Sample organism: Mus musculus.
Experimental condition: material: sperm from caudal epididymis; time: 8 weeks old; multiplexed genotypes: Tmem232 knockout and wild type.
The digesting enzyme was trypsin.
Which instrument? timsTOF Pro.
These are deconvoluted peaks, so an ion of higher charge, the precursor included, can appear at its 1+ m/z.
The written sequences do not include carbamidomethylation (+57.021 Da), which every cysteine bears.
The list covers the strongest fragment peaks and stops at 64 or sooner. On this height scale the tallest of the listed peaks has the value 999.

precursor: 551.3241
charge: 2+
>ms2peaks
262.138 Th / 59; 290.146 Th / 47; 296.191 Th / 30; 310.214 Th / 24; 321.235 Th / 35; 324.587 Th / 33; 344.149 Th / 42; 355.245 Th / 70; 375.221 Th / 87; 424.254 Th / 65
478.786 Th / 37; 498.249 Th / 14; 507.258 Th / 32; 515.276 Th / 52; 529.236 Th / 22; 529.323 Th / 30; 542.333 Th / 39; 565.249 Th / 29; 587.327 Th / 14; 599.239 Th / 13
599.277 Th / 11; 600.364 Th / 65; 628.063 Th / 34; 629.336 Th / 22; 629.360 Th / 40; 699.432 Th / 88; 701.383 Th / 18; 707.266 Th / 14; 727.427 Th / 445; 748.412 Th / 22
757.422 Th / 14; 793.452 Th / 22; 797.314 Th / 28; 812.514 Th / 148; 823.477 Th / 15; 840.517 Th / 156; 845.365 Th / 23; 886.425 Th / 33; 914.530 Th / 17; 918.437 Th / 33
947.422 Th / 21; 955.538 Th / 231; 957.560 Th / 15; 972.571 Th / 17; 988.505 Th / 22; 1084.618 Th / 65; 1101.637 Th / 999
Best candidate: RVVCLVLDK [98%]
Modified residues: only the fixed ones
Elemental formula: C48H88N14O13S
Calculated monoisotopic mass: 1100.6376 Da
Precursor mass error: -3.6 ppm
Cleavages seen: 5 of 8
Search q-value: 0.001
Measured neutral mass: 1100.634 Da
Order taken from the database: R1-V3, L5-V6
What each peak is: y(2) at 262.138 | b(3) at 355.245 | y(3) at 375.221 | b(4)-NH3 at 498.249 | b(4) at 515.276 | a(6) at 699.432 | b(6) at 727.427 | a(7) at 812.514 | b(7)-NH3 at 823.477 | b(7) at 840.517 | b(8) at 955.538 | prec at 1101.637